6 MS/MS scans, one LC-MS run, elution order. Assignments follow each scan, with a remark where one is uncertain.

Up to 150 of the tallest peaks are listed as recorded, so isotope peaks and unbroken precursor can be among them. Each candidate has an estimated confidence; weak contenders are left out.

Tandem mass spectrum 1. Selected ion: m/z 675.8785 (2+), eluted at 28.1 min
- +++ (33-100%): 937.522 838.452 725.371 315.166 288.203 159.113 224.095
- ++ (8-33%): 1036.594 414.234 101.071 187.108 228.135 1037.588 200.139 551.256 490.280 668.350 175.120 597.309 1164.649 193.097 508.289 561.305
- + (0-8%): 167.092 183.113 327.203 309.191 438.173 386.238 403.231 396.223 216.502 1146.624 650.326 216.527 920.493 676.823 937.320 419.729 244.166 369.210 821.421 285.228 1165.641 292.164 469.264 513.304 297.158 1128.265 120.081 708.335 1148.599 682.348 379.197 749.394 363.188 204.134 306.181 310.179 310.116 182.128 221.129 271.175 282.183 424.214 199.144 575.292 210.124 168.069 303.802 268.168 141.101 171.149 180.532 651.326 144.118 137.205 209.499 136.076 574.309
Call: SVQVVLGAH(cam)DLR (0.75); or anything else (0.25)
Identified fragments:
  101.071 immonium Q
  159.113 a2
  171.149 int. VV-28
  175.120 y1
  187.108 b2
  199.144 int. VV
  200.139 int. VQ-28
  228.135 int. VQ
  271.175 y2-17
  288.203 y2
  297.158 b3-18
  310.116 int. H(cam)D
  315.166 b3
  327.203 int. VQV
  363.188 y6^2
  386.238 a4
  396.223 b4-18
  403.231 y3
  414.234 b4
  419.729 y7^2
  438.173 int. GAH(cam)D
  469.264 y8^2
  513.304 b5
  574.309 y10-17^2
  597.309 y4
  668.350 y5
  725.371 y6
  821.421 y7-17
  838.452 y7
  920.493 y8-17
  937.522 y8
  1036.594 y9
  1164.649 y10

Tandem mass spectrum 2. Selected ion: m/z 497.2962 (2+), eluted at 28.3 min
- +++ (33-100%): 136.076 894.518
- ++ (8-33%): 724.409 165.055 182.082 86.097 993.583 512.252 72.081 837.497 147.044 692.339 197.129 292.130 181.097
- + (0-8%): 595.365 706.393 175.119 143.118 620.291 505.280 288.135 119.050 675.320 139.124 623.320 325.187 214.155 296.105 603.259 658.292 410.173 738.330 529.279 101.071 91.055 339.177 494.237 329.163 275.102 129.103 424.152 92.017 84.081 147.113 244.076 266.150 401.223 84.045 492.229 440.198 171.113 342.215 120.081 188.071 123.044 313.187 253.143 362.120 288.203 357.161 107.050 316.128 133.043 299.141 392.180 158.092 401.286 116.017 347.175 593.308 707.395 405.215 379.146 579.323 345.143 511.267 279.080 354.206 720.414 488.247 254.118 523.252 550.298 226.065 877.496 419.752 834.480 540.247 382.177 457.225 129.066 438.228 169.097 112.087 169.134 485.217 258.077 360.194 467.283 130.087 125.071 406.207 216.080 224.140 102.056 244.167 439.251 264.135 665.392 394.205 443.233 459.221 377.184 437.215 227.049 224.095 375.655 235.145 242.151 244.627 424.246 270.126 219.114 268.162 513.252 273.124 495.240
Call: VGIEH(cam)LLR (0.75); or anything else (0.25)
Identified fragments:
  72.081 immonium V
  84.045 immonium E-18
  86.097 immonium L/I
  102.056 immonium E
  112.087 immonium R-17
  129.103 a2
  158.092 y1-17
  175.119 y1
  288.203 y2
  401.286 y3
  437.215 int. IEH(cam)
  439.251 y7-17^2
  494.237 int. GIEH(cam)
  495.240 int. GIEH(cam) M+1
  550.298 int. IEH(cam)L
  593.308 b5
  595.365 y4
  706.393 b6
  707.395 b6 M+1
  724.409 y5
  837.497 y6
  877.496 y7-17
  894.518 y7
  993.583 precursor

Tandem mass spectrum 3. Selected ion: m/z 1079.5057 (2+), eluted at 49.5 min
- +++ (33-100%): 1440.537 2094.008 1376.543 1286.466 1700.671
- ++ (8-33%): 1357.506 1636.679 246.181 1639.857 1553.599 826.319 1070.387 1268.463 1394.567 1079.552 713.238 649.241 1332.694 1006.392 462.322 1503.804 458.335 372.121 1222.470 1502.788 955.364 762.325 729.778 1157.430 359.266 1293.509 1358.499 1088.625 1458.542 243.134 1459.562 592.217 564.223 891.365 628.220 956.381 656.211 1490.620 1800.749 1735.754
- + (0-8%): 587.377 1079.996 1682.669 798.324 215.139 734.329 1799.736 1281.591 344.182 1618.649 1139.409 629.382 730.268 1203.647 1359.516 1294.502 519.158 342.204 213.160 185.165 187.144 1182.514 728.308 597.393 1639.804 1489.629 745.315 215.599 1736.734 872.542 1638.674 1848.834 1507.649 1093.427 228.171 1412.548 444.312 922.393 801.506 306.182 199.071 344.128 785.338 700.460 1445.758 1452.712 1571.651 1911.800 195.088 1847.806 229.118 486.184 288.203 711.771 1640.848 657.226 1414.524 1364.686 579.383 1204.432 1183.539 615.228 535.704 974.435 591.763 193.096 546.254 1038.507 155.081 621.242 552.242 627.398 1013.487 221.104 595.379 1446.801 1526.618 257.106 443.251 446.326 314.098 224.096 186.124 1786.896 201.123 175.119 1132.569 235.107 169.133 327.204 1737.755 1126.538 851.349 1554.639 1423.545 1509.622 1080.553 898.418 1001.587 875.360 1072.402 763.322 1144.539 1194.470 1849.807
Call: C(pyrocam)EVM(ox)HGIEDSEATLEVIVK (0.70); or anything else (0.30)
Identified fragments:
  185.165 int. VI-28
  187.144 int. TL-28
  195.088 int. HG
  201.123 int. EV-28
  213.160 int. VI
  215.139 int. TL
  228.171 y2-18
  229.118 int. EV
  243.134 int. IE
  246.181 y2
  342.204 int. LEV
  344.128 a3
  344.182 int. TLE
  359.266 y3
  372.121 b3
  443.251 int. TLEV
  458.335 y4
  519.158 b4
  535.704 b9^2
  587.377 y5
  592.217 b5-64
  628.220 a5
  649.241 b6-64
  656.211 b5
  700.460 y6
  713.238 b6
  729.778 b13^2
  762.325 b7-64
  763.322 b7-64 M+1
  798.324 a7
  801.506 y7
  826.319 b7
  872.542 y8
  891.365 b16-18^2
  955.364 b8
  1001.587 y9
  1006.392 b9-64
  1070.387 b9
  1088.625 y10
  1093.427 b10-64
  1139.409 b10-18
  1157.430 b10
  1203.647 y11
  1222.470 b11-64
  1268.463 b11-18
  1286.466 b11
  1293.509 b12-64
  1294.502 b12-64 M+1
  1332.694 y12
  1357.506 b12
  1358.499 b12 M+1
  1440.537 b13-18
  1445.758 y13
  1458.542 b13
  1502.788 y14
  1503.804 y14 M+1
  1553.599 b14-18
  1571.651 b14
  1636.679 b15-64
  1639.857 y15
  1640.848 y15 M+1
  1682.669 b15-18
  1700.671 b15
  1735.754 b16-64
  1786.896 y16
  1799.736 b16
  1800.749 b16 M+1
  1848.834 b17-64

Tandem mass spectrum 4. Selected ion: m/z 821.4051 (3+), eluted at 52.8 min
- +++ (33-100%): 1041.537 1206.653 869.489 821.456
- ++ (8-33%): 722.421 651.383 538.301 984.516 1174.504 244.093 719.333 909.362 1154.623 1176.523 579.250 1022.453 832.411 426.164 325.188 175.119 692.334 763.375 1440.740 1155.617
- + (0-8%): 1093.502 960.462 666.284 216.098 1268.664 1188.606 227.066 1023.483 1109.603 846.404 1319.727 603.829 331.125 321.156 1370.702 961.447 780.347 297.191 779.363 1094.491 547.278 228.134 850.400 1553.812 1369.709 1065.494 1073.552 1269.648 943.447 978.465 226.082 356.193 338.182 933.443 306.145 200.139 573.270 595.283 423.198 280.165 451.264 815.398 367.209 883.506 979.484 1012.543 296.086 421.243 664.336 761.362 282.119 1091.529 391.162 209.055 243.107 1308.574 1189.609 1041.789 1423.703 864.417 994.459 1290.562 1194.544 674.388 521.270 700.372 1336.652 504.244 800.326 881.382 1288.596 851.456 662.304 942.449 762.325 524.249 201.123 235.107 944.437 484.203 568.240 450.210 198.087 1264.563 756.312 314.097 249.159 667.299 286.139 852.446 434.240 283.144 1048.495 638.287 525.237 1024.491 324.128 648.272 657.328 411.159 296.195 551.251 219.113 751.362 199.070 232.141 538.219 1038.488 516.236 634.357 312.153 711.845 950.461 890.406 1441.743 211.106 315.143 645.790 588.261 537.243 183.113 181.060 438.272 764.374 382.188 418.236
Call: DQSPASH(cam)EIATNLGDFAISLYR (0.65); or anything else (0.35)
Identified fragments:
  175.119 y1
  183.113 int. IS-18
  200.139 int. NL-28
  201.123 int. IS
  216.098 a2
  219.113 int. FA
  226.082 b2-18
  227.066 b2-17
  228.134 int. NL
  244.093 b2
  282.119 int. SH(cam)
  286.139 int. LGD
  314.097 b3-17
  321.156 y2-17
  324.128 int. H(cam)E
  331.125 b3
  338.182 y2
  391.162 int. GDFA
  411.159 int. SH(cam)E
  434.240 y3-17
  450.210 int. PASH(cam)
  451.264 y3
  521.270 y9^2
  524.249 int. SH(cam)EI
  538.301 y4
  568.240 b6-18
  579.250 int. PASH(cam)E
  634.357 y5-17
  645.790 b12-18^2
  651.383 y5
  692.334 int. PASH(cam)EI
  722.421 y6
  762.325 b7-18
  815.398 precursor-18^3
  869.489 y7
  909.362 b8
  984.516 y8
  994.459 a9
  1022.453 b9
  1041.537 y9
  1065.494 a10
  1093.502 b10
  1154.623 y10
  1155.617 y10 M+1
  1176.523 b11-18
  1194.544 b11
  1268.664 y11
  1290.562 b12-18
  1308.574 b12
  1369.709 y12
  1370.702 y12 M+1
  1440.740 y13
  1441.743 y13 M+1
  1553.812 y14

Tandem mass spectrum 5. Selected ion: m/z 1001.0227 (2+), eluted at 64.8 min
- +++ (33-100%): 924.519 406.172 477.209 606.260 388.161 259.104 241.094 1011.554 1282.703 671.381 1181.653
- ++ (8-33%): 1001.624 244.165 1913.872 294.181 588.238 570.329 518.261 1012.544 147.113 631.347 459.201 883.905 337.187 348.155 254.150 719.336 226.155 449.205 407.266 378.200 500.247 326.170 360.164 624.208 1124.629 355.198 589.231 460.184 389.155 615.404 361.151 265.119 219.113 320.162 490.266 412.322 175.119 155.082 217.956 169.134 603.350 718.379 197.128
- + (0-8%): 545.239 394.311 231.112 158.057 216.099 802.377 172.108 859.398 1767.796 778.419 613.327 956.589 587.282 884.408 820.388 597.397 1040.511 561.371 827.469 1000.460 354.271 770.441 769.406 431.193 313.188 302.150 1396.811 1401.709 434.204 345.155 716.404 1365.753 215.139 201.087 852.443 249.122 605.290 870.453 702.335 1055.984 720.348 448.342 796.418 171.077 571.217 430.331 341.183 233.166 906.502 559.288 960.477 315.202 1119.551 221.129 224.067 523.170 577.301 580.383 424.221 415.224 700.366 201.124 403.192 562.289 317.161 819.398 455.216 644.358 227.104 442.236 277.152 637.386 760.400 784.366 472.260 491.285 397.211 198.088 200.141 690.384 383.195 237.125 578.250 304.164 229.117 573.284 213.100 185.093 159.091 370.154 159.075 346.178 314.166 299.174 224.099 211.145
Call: (carb)-NTFAEITGLSPGVTYLFK (0.90)
Identified fragments:
  147.113 y1
  155.082 int. PG
  158.057 b1
  159.075 int. TG
  185.093 int. SP
  197.128 int. IT-18
  201.087 int. AE
  201.124 int. LS
  215.139 int. IT
  219.113 int. FA
  221.129 int. TF-28
  231.112 a2
  237.125 int. TY-28
  241.094 b2-18
  249.122 int. TF
  254.150 int. PGV
  259.104 b2
  265.119 int. TY
  277.152 y2-17
  294.181 y2
  302.150 int. TFA-18
  320.162 int. TFA
  341.183 int. SPGV
  348.155 int. FAE
  355.198 int. GLSP
  378.200 int. TYL
  388.161 b3-18
  406.172 b3
  407.266 y3
  424.221 int. YLF
  449.205 int. TFAE
  459.201 b4-18
  460.184 b4-17
  477.209 b4
  518.261 int. PGVTY
  570.329 y4
  588.238 b5-18
  589.231 b5-17
  606.260 b5
  631.347 int. PGVTYL
  671.381 y5
  719.336 b6
  770.441 y6
  802.377 b7-18
  820.388 b7
  827.469 y7
  859.398 b8-18
  906.502 y8-18
  924.519 y8
  1011.554 y9
  1124.629 y10
  1181.653 y11
  1282.703 y12

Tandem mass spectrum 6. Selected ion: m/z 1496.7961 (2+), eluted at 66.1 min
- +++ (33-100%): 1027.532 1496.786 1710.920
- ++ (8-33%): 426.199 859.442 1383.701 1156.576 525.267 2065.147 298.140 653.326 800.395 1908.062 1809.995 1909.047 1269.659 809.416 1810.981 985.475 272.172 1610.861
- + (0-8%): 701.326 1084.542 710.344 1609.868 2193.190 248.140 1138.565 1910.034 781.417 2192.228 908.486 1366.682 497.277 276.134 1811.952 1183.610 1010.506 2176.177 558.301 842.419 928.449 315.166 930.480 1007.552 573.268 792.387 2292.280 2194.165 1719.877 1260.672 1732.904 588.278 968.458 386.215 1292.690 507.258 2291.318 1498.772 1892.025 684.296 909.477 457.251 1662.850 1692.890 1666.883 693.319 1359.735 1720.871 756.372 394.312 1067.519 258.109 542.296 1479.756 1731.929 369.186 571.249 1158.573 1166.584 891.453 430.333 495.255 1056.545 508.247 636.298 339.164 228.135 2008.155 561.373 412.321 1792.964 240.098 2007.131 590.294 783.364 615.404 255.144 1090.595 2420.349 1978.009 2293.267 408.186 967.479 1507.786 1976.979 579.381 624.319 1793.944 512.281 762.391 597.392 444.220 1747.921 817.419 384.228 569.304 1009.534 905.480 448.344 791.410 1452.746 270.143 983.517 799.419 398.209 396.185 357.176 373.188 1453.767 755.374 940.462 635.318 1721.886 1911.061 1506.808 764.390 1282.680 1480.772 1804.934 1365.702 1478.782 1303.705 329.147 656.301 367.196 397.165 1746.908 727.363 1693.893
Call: (cam)-FAPAEQVQGVVVTLLNLEPAPGFTANPR (0.60); or anything else (0.40)
Identified fragments:
  228.135 int. QV
  240.098 int. EQ-18
  248.140 a2
  255.144 y2-17
  258.109 int. EQ
  272.172 y2
  276.134 b2
  298.140 int. PAE
  329.147 int. AEQ
  339.164 int. EQV-18
  357.176 int. EQV
  369.186 y3-17
  373.188 b3
  384.228 int. VQGV
  386.215 y3
  426.199 int. PAEQ
  444.220 b4
  457.251 y4
  525.267 int. PAEQV
  558.301 y5
  573.268 b5
  588.278 int. PGFTAN
  653.326 int. PAEQVQ
  684.296 b6-17
  701.326 b6
  762.391 y7
  783.364 b7-17
  800.395 b7
  842.419 y8-17
  859.442 y8
  928.449 b8
  930.480 y9
  985.475 b9
  1010.506 y10-17
  1027.532 y10
  1056.545 a10
  1067.519 b10-17
  1084.542 b10
  1138.565 y11-18
  1156.576 y11
  1166.584 b11-17
  1183.610 b11
  1269.659 y12
  1282.680 b12
  1479.756 y14-17
  1710.920 y16
  1792.964 y17-17
  1809.995 y17
  1892.025 y18-17
  2065.147 y20
  2176.177 y21-17
  2193.190 y21
  2292.280 y22
  2293.267 y22 M+1
  2420.349 y23

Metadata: organism=Mus musculus. Sample details: strain: C57BL/6; material: knee joint cartilage; health: osteoarthritis (anterior cruciate ligament transection). The digest was prepared with trypsin. The data come from Q Exactive HF.